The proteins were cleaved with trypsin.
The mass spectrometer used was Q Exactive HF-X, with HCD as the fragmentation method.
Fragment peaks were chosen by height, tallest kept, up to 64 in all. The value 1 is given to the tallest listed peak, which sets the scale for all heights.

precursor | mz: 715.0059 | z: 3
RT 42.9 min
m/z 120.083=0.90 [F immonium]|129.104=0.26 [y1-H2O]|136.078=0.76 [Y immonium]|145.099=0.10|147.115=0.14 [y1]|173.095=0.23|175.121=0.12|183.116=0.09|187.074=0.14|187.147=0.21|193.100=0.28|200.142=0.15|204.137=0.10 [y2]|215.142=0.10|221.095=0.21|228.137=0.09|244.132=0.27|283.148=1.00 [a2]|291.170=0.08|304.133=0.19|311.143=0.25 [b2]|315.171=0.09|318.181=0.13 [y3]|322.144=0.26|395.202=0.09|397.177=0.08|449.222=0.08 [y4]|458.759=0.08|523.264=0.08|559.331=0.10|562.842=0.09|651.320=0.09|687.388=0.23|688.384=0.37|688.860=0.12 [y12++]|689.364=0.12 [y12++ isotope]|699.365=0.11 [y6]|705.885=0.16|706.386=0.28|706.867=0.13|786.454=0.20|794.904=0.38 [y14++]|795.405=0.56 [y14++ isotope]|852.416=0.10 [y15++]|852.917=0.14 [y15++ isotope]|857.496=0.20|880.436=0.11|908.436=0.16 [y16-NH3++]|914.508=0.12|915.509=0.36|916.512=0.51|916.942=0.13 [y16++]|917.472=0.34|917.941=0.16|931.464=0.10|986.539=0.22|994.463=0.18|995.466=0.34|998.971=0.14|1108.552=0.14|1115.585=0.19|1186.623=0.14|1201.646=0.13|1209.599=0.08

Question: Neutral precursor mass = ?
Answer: From (m/z − 1.00728) × 3 we get 2141.996 Da.

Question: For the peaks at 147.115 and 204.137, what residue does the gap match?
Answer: A gap of 57.022 fits glycine (G), residue mass 57.021.

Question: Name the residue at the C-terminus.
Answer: Residue: lysine (K).

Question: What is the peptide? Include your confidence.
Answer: FYEDPDTGIKYDHLMNGK - 0.99
Looks chimeric with: TAAAEEAVQEAAIR/2 at m/z 715.38, with 173.095 b2, 175.121 y1, 244.132 b3, 315.171 b4, 559.331 y5, 687.388 y6, 786.454 y7, 857.496 y8, 986.539 y9, 1115.585 y10, 1186.623 y11